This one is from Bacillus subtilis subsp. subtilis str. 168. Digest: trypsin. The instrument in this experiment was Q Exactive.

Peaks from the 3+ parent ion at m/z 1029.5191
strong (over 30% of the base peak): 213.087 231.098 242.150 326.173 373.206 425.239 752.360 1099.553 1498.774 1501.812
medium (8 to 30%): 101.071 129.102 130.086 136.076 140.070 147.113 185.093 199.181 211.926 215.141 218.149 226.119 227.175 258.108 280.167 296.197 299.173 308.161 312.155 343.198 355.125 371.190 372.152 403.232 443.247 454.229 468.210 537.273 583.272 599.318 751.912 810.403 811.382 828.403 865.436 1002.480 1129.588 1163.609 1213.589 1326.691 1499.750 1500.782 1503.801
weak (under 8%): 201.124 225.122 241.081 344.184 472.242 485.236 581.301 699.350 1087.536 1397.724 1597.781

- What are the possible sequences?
  1) ETIQENLSNSLM(+15.99)LVTALNPHIGYENAAK (0.99)

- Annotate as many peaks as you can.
  y10 = 1099.55 | y7 = 752.36 | b2-H2O = 213.09 | b3-H2O = 326.17 | IQ internal = 242.15 | b2 = 231.10 | y14 = 1498.77 | y11 = 1213.59 | QE internal = 258.11 | y1 = 147.11 | ALN internal = 299.17 | immonium Q = 101.07 | y12 = 1326.69 | immonium Y = 136.08 | y8 = 865.44 | b4-H2O = 454.23 | y1-NH3 = 130.09 | TIQ internal = 343.20 | y1-H2O = 129.10 | TI internal = 215.14 | b5-H2O = 583.27 | y4 = 403.23 | b7-NH3 = 811.38 | QEN internal = 372.15 | IQE internal = 371.19 | b7-H2O = 810.40 | b7 = 828.40 | y2 = 218.15 | IQEN internal = 485.24 | b3 = 344.18 | b4 = 472.24 | y13 = 1397.72 | y2-NH3 = 201.12 | y13++ = 699.35

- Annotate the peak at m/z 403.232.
  m/z 403.232 represents y4, namely the last 4 residues (NAAK), charge 1+.